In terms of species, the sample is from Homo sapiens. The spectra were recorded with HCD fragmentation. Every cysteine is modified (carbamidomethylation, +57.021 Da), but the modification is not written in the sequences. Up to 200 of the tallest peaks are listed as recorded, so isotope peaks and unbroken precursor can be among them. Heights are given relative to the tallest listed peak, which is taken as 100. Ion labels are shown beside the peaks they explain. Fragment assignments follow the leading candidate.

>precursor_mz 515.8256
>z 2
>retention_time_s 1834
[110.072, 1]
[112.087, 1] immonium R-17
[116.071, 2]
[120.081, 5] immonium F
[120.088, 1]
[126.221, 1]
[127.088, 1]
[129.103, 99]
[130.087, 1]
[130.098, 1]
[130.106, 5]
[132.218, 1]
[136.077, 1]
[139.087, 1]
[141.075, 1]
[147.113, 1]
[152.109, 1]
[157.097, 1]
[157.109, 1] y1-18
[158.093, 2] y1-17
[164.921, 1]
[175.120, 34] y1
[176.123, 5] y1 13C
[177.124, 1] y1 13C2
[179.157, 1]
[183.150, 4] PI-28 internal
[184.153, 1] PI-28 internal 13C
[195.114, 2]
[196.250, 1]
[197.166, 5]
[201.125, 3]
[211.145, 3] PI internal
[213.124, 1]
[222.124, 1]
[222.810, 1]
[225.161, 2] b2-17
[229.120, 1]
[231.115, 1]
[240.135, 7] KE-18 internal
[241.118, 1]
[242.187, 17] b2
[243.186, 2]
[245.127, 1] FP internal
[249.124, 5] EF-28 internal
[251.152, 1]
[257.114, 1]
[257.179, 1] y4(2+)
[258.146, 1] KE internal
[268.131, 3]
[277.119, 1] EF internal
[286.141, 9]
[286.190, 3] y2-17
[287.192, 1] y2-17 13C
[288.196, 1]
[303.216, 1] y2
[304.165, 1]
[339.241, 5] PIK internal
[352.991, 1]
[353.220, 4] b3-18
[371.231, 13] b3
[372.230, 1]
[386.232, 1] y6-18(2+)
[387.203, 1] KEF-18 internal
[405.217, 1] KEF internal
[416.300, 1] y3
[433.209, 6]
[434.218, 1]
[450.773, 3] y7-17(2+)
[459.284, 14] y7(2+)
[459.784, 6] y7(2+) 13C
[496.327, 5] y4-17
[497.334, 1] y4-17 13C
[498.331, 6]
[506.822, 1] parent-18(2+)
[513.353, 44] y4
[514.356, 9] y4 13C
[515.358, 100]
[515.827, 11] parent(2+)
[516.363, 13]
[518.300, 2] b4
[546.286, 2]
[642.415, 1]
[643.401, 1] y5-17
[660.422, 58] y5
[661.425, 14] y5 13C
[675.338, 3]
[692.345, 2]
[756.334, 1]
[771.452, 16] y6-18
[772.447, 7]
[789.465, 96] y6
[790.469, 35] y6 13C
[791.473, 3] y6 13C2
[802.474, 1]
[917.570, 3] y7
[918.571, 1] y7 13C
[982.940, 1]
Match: LKEFPIKR (0.99)
Calculated mass: 1029.6335 Da
Precursor mass error: +3.0 ppm
Matched intensity: 60%
Backbone bonds with an ion: 7 of 7
Organism: Homo sapiens
Measured neutral mass: 1029.637 Da
Order taken from the database: none